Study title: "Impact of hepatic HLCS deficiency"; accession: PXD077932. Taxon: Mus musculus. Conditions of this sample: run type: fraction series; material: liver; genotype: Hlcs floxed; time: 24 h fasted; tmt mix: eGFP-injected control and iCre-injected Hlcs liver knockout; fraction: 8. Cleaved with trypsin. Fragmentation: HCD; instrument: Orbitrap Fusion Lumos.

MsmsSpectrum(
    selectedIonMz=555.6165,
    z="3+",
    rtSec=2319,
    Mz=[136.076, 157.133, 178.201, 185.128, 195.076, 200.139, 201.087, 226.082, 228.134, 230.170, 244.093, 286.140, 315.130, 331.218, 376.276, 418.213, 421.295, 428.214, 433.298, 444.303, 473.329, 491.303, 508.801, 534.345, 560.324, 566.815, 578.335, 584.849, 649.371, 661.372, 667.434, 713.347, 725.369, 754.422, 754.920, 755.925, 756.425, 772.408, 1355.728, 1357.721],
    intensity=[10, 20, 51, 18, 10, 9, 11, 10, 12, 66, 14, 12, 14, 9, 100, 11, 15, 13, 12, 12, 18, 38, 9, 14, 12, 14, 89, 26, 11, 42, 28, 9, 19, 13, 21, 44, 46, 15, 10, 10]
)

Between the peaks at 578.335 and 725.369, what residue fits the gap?
The distance between the peaks is 147.034, which fits the residue mass of methionine (M) with oxidation, 147.035.

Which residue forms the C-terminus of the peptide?
K, that is, lysine.

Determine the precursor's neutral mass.
The value is 1663.828 Da, the product of (m/z − 1.00728) and 3.

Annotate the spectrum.
376.28 y1 +K(+229.16), 491.30 y2 +D, 578.34 y3 +S, 725.37 y4 +M(+15.99), 185.13 b2 +IA, 428.21 b4 +EN, 713.35 b7 +LGD, 560.32 y3-H2O, 661.37 y4-CH4SO, 418.21 y5-H2O 2+, 157.13 a2, 286.14 internal LGD, 315.13 internal AEN, 230.17 cleaved tag

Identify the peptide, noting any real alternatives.
1) IAENLGDVQM(+15.99)SDK(+229.16) [0.99]

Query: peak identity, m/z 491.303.
Peak at m/z 491.303, assigned y2: the last 2 residues (DK), charge 1+.

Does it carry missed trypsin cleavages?
No.

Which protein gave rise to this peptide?
Mitochondrial disaggregase (Clpb, Q60649), residues 491 to 503.